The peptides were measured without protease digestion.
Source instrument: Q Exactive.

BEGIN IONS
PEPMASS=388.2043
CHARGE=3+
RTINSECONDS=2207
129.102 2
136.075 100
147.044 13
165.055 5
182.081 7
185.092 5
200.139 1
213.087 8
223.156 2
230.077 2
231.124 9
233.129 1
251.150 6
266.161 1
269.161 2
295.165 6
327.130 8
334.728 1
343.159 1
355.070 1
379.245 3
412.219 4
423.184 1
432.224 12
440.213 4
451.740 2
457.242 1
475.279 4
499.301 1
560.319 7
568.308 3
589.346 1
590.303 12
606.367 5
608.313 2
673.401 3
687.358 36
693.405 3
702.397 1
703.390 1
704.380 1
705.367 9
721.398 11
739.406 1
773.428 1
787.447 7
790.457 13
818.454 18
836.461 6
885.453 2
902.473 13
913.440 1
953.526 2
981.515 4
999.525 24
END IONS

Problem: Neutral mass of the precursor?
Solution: The expression (m/z − 1.00728) × 3 evaluates to 1161.591 Da.

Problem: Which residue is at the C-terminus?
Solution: Y, that is, tyrosine.

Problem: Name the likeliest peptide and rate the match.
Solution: YPDNLKHLY
Assignment confidence: secure
Could also be: none

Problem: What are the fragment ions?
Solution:
136.075 Imm-Y
182.081 y1
185.092 internal PD-CO
213.087 internal PD
223.156 internal HL-CO
230.077 internal DN
233.129 a2
251.150 internal HL
266.161 internal KH
295.165 y2
327.130 internal PDN
343.159 internal DNL
379.245 internal LKH
432.224 y3
440.213 internal PDNL
451.740 y7²⁺
560.319 y4
568.308 internal PDNLK
673.401 y5
705.367 internal PDNLKH
787.447 y6
885.453 y7-NH3
902.473 y7
953.526 a8
981.515 b8
999.525 y8

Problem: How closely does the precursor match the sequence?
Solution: With a calculated m/z of 388.2012, the error comes to +7.9 ppm.